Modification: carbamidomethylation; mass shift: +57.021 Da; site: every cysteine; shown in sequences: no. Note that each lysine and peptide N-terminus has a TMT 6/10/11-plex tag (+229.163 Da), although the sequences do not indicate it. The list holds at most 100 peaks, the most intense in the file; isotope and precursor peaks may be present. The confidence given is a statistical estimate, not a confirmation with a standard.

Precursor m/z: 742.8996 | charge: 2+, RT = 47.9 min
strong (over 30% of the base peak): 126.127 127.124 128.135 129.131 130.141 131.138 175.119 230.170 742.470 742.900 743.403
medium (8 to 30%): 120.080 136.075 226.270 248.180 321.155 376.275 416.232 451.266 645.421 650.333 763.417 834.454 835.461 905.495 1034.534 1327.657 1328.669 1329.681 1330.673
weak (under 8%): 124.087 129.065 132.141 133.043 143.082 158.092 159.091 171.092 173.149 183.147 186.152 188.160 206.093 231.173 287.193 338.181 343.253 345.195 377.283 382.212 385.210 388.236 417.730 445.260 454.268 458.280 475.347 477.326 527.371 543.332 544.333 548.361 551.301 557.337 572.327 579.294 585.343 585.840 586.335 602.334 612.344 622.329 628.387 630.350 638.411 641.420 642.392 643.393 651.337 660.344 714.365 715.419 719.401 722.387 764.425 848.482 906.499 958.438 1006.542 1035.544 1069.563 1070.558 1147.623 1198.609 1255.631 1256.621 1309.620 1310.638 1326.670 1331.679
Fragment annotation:
175.12  y1
338.18  y2
451.27  y3
722.39  y6
1069.56  y9
1198.61  y10
287.19  b1
416.23  b2
579.29  b3
650.33  b4
763.42  b5
834.45  b6
905.50  b7
1034.53  b8
1147.62  b9
158.09  y1-NH3
321.16  y2-NH3
388.24  a2
551.30  a3
1006.54  a8
742.90  parent++
385.21  int(LAAE)
136.08  immonium Y
230.17  cleaved tag
126.13  reporter
127.12  reporter
128.14  reporter
129.13  reporter
130.14  reporter
131.14  reporter
132.14  reporter isotope
231.17  cleaved tag isotope
651.34  b4 isotope
743.40  parent++ isotope
764.43  b5 isotope
835.46  b6 isotope
906.50  b7 isotope
1035.54  b8 isotope
1070.56  y9 isotope
Interpretation: GEYALAAELYR [very strong, 99%]
Modifications: only the fixed ones
Theoretical neutral mass: 1483.7874 Da
Intensity explained: 69%
Bonds covered: 10 of 10
Source protein: E3 ubiquitin-protein ligase SHPRH (SHPRH, Q149N8)
Position in protein: 1038-1048
Neutral mass: 1483.785 Da

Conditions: Sample: Homo sapiens. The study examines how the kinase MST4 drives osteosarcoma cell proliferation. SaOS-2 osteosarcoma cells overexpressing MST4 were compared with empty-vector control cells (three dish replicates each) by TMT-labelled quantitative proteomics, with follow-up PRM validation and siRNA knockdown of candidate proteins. Experimental condition: strain: SaOS-2; material: osteosarcoma cells; tmt mix: MST4 overexpression and empty vector control, three replicates each. The protease here was trypsin. Mass spectrometer Orbitrap Fusion, fragmentation HCD.